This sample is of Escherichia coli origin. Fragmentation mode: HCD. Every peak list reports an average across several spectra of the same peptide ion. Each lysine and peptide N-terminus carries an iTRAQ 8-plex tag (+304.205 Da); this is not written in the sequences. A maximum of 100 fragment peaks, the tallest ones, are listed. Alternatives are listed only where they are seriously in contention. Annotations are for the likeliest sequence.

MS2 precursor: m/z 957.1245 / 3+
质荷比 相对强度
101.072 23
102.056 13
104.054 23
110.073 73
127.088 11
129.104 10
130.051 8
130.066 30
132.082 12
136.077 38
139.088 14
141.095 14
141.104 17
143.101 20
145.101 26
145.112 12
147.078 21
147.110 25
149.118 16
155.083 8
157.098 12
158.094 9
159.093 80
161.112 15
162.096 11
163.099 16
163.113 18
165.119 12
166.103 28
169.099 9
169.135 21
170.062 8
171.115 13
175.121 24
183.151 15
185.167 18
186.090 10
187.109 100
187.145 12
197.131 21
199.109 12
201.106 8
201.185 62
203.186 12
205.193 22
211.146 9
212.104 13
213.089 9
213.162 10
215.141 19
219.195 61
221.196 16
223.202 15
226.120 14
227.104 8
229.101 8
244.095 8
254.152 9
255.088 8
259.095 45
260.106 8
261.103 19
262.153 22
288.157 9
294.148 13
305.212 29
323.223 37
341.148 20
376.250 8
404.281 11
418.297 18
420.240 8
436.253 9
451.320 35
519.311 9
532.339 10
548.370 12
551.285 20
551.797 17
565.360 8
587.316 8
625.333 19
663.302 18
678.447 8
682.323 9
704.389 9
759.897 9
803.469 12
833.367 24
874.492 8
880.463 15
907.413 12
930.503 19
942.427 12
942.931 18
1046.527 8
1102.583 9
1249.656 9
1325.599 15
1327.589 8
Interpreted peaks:
187.11 y2
288.16 y3
436.25 b1
551.29 b2
682.32 b3
1325.60 b9
663.30 b9^2
833.37 b12^2
942.43 b14^2
169.10 y2-H2O
341.15 int(PQD)
101.07 imm(Q)
104.05 imm(M)
110.07 imm(H)
159.09 imm(W)
305.21 whole tag
942.93 b14^2+i
Top hit: MDMHSGTFNPQDFAWQGLTLTPA (fairly confident, 90%)
PTMs: only the fixed ones | Monoisotopic mass: 2868.3518 Da | Share of listed intensity explained: 27% | Cleavages seen: 8 of 22 | Source protein: Iron-sulfur cluster assembly protein SufA (sufA, P77667) | Taxon: Escherichia coli | Order not shown by the fragments: H4-N9, P10-D12, F13-A14, W15-L20, P22-A23